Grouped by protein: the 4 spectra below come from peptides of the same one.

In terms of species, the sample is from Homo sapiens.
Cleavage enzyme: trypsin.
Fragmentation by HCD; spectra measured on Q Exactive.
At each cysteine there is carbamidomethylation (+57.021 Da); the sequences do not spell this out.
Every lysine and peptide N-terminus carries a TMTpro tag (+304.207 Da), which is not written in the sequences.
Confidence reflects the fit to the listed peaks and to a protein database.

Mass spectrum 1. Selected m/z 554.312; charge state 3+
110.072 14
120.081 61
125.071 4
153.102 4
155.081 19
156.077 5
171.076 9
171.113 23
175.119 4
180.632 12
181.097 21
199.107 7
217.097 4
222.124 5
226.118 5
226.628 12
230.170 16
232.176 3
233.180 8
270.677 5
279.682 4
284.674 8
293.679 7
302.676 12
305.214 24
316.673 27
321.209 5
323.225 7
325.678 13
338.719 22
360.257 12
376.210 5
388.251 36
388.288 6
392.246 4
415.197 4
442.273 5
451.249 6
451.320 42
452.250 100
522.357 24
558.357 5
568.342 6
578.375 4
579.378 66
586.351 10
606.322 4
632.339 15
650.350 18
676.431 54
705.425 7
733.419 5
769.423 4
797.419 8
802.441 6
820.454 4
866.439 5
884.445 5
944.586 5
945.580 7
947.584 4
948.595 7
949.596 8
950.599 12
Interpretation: M[Oxidation]PTFSTPGAK - high
Matched peaks: 120.081 is Imm-F; 155.081 is int(PG); 171.113 is int(PT-CO); 181.097 is int(PT-H2O); 199.107 is int(PT); 226.118 is int(PGA); 305.214 is whole tag; 338.719 is y4++; 451.320 is y1+; 452.250 is b1+; 522.357 is y2+; 579.378 is y3+; 586.351 is b3-CH4SO+; 632.339 is b3-H2O+; 650.350 is b3+; 676.431 is y4+; 733.419 is b4-CH4SO+; 769.423 is a4+; 797.419 is b4+; 820.454 is b5-CH4SO+; 866.439 is b5-H2O+; 884.445 is b5+

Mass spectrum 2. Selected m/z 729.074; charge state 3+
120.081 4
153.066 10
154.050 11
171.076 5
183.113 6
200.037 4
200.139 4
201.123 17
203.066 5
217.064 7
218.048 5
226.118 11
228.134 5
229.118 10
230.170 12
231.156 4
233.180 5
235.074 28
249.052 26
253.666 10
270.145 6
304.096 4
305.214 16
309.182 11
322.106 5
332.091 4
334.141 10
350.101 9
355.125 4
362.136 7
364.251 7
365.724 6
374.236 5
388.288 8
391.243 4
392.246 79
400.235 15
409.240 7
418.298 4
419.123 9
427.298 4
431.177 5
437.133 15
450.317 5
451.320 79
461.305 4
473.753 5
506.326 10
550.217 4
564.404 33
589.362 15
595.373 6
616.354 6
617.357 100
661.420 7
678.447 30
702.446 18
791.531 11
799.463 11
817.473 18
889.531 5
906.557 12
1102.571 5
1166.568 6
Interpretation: SPQISM[Oxidation]SDIDLNLK - high
Matched peaks: 183.113 is int(IS-H2O); 200.139 is int(LN-CO); 201.123 is int(IS); 203.066 is int(SD); 217.064 is int(SM[Oxidation]-H2O); 226.118 is int(PQ); 228.134 is int(LN); 229.118 is int(DI); 235.074 is int(SM[Oxidation]); 304.096 is int(SM[Oxidation]S-H2O); 305.214 is whole tag; 322.106 is int(SM[Oxidation]S); 332.091 is int(M[Oxidation]SD-H2O); 350.101 is int(M[Oxidation]SD); 364.251 is a1+; 392.246 is b1+; 431.177 is int(SDID); 437.133 is int(SM[Oxidation]SD); 451.320 is y1+; 461.305 is a2+; 564.404 is y2+; 589.362 is a3+; 617.357 is b3+; 661.420 is y3-NH3+; 678.447 is y3+; 791.531 is y4+; 799.463 is b5-H2O+; 817.473 is b5+; 889.531 is y5-NH3+; 906.557 is y5+; 1102.571 is b8-CH4SO+; 1166.568 is b8+

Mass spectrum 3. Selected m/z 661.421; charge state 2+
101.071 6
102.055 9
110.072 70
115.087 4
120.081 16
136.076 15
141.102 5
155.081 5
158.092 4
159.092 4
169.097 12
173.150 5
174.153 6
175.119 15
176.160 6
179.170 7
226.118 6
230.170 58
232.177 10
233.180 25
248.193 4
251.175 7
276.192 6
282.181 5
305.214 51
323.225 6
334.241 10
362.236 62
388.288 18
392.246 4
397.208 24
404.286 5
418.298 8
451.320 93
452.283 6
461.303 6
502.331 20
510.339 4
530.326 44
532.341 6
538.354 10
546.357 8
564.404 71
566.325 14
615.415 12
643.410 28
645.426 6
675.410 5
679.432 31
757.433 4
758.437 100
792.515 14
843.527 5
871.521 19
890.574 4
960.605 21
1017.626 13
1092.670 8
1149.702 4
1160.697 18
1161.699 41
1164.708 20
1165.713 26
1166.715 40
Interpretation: GPALDIK - high
Matched peaks: 141.102 is int(PA-CO); 169.097 is int(PA); 282.181 is int(PAL); 305.214 is whole tag; 334.241 is a1+; 362.236 is b1+; 397.208 is int(PALD); 451.320 is y1+; 502.331 is a3+; 530.326 is b3+; 564.404 is y2+; 615.415 is a4+; 643.410 is b4+; 679.432 is y3+; 758.437 is b5+; 792.515 is y4+; 843.527 is a6+; 871.521 is b6+; 960.605 is y6+

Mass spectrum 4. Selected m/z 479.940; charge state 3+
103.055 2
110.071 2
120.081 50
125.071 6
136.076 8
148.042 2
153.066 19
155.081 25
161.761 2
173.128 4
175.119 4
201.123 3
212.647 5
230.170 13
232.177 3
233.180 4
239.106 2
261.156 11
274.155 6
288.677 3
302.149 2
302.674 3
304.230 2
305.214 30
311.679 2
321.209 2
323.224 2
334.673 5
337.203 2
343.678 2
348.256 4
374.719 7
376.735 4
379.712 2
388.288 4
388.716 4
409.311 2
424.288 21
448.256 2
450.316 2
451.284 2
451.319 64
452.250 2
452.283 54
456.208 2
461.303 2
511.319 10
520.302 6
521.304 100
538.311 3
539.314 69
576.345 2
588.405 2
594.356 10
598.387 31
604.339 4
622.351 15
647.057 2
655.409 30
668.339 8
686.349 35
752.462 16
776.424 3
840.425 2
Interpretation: FSM[Oxidation]PGFK - high
Matched peaks: 120.081 is Imm-F; 155.081 is int(PG); 302.149 is int(PGF); 305.214 is whole tag; 376.735 is y4++; 424.288 is a1+; 451.319 is y1+; 452.283 is b1+; 511.319 is a2+; 521.304 is b2-H2O+; 539.314 is b2+; 598.387 is y2+; 622.351 is b3-CH4SO+; 655.409 is y3+; 668.339 is b3-H2O+; 686.349 is b3+; 752.462 is y4+; 776.424 is b5-CH4SO+; 840.425 is b5+

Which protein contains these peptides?
Neuroblast differentiation-associated protein AHNAK (AHNAK, Q09666).